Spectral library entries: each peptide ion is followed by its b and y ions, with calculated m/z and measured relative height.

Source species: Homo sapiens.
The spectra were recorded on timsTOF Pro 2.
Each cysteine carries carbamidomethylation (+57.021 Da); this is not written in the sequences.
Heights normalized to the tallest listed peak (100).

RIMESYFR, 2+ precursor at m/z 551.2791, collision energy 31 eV
1. 485.25, int 39 y3
2. 530.28, int 67 b4
3. 572.28, int 15 y4
4. 617.31, int 100 b5
5. 701.33, int 32 y5
6. 780.37, int 15 b6
7. 832.37, int 39 y6
8. 927.44, int 36 b7
9. 945.45, int 70 y7

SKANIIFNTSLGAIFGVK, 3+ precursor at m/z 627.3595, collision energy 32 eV
1. 303.20, int 54 y3
2. 450.27, int 67 y4
3. 514.30, int 13 b5
4. 563.36, int 37 y5
5. 627.38, int 100 b6
6. 634.39, int 14 y6
7. 691.41, int 91 y7
8. 774.45, int 78 b7
9. 804.50, int 56 y8
10. 888.49, int 59 b8
11. 891.53, int 29 y9
12. 992.58, int 53 y10
13. 1106.62, int 13 y11

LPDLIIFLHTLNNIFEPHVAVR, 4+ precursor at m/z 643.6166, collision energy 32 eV
1. 274.19, int 10 y2
2. 326.17, int 21 b3
3. 339.71, int 18 y6^2+
4. 345.22, int 32 y3
5. 439.26, int 100 b4
6. 444.29, int 81 y4
7. 477.76, int 18 y8^2+
8. 531.82, int 31 b9^2+
9. 552.34, int 17 b5
10. 665.42, int 18 b6
11. 678.40, int 17 y6
12. 695.91, int 18 b12^2+
13. 752.93, int 19 b13^2+
14. 823.94, int 34 y14^2+
15. 954.52, int 15 y8
16. 1067.10, int 31 y18^2+
17. 1067.60, int 7 y9
18. 1509.82, int 17 y13

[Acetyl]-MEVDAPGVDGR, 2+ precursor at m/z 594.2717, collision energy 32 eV
1. 232.14, int 54 y2
2. 303.10, int 53 b2
3. 347.17, int 13 y3
4. 402.17, int 73 b3
5. 446.24, int 12 y4
6. 503.26, int 63 y5
7. 517.20, int 51 b4
8. 600.31, int 62 y6
9. 671.35, int 94 y7
10. 786.37, int 100 y8
11. 885.44, int 31 y9

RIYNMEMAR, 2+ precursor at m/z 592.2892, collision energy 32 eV
1. 377.20, int 73 y3
2. 433.26, int 18 b3
3. 547.30, int 48 b4
4. 678.34, int 20 b5
5. 807.38, int 82 b6
6. 914.39, int 68 y7
7. 938.42, int 29 b7
8. 1009.46, int 100 b8
9. 1027.47, int 50 y8

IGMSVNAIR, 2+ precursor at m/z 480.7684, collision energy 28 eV
1. 473.28, int 100 y4
2. 572.35, int 58 y5
3. 602.30, int 35 b6
4. 659.38, int 88 y6
5. 790.42, int 42 y7
6. 847.45, int 69 y8

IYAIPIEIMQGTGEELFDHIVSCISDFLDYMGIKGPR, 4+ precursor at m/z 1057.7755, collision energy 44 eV
1. 272.17, int 44 y2
2. 277.15, int 63 b2
3. 329.19, int 14 y3
4. 348.19, int 100 b3
5. 457.29, int 6 y4
6. 461.28, int 51 b4
7. 558.33, int 16 b5
8. 575.31, int 28 y10^2+
9. 627.39, int 8 y6
10. 706.36, int 23 y12^2+
11. 758.43, int 23 y7
12. 800.46, int 59 b7
13. 921.50, int 25 y8
14. 1036.02, int 16 y18^2+
15. 1036.52, int 19 y9
16. 1162.06, int 16 y20^2+
17. 1235.60, int 8 y21^2+
18. 1292.14, int 8 y22^2+
19. 1296.68, int 20 y11
20. 1356.66, int 6 y23^2+
21. 1466.71, int 16 b26^2+
22. 1500.22, int 6 y26^2+
23. 1528.73, int 8 y27^2+
24. 1658.28, int 7 y29^2+

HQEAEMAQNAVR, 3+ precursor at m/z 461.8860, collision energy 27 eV
1. 266.12, int 41 b2
2. 345.22, int 53 y3
3. 395.17, int 37 b3
4. 395.21, int 20 y7^2+
5. 459.27, int 10 y4
6. 466.20, int 23 b4
7. 587.33, int 34 y5
8. 595.25, int 100 b5
9. 623.80, int 56 y11^2+
10. 658.36, int 10 y6
11. 726.29, int 20 b6
12. 789.40, int 42 y7

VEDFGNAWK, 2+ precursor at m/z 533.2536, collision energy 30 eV
1. 229.12, int 35 b2
2. 333.19, int 50 y2
3. 344.15, int 9 b3
4. 404.23, int 36 y3
5. 518.27, int 38 y4
6. 575.29, int 41 y5
7. 722.36, int 50 y6
8. 837.39, int 100 y7
9. 966.43, int 34 y8

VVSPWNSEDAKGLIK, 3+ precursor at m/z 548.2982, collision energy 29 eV
1. 286.18, int 83 b3
2. 383.23, int 12 b4
3. 430.30, int 71 y4
4. 480.77, int 73 y9^2+
5. 537.79, int 12 y10^2+
6. 629.43, int 65 y6
7. 630.83, int 29 y11^2+
8. 635.81, int 60 b12^2+
9. 679.36, int 12 y12^2+
10. 722.88, int 100 y13^2+
11. 772.41, int 51 y14^2+
12. 960.54, int 83 y9
13. 1074.58, int 29 y10
14. 1260.66, int 13 y11